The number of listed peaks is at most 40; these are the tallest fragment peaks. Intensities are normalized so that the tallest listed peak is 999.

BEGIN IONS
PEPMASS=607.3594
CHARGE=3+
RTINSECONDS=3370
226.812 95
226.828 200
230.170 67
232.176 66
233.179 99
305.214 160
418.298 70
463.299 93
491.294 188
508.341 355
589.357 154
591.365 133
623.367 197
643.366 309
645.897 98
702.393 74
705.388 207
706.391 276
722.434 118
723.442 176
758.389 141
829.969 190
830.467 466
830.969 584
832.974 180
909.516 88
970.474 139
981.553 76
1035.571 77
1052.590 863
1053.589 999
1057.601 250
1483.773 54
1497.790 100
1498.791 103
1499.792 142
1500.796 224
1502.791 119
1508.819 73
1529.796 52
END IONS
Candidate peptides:
1) (+304.21)-IK(+304.21)PDDIHFAR - 0.90
Precursor mass error: -2.1 ppm
Bonds covered: 5 of 9
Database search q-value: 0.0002
Observed mass: 1819.056 Da
Ion assignments:
whole tag 305.214
b1 418.298
b5^2 589.357
y5 643.366
b6^2 645.897
y6 758.389
y8 970.474

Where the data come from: The protease here was trypsin. For these measurements the instrument was Orbitrap Fusion Lumos.